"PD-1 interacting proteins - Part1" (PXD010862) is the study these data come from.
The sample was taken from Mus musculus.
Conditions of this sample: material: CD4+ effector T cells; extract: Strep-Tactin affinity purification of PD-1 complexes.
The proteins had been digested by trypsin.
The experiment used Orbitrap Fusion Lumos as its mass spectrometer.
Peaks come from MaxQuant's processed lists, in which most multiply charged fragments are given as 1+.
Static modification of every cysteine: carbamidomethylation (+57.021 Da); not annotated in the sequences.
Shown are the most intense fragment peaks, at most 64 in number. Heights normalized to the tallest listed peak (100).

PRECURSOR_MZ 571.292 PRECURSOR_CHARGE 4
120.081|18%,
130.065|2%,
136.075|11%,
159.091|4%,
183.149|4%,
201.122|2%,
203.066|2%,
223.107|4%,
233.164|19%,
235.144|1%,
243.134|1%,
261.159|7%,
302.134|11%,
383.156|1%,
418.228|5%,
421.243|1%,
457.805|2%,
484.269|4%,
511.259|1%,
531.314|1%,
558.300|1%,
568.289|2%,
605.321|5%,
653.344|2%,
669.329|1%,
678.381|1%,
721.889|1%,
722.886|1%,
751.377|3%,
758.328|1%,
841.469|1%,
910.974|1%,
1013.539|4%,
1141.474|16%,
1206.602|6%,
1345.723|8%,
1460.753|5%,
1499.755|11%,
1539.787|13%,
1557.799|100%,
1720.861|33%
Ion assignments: y5 at 605.32, y9 at 1013.54, y12 at 1345.72, y13 at 1460.75, y14 at 1557.80, y15 at 1720.86, b2 at 261.16, y14-H2O at 1539.79, a2 at 233.16, LS internal at 201.12, SD internal at 203.07, SDV internal at 302.13, imm F at 120.08, imm Y at 136.08
First choice: FLSDVYPDGFKGHTLTLSER
Confidence: probable, 90%
Next best: n/a
Modified residues: none; Formula: C104H156N26O32; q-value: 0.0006; Taxon: Mus musculus; Observed mass: 2281.139 Da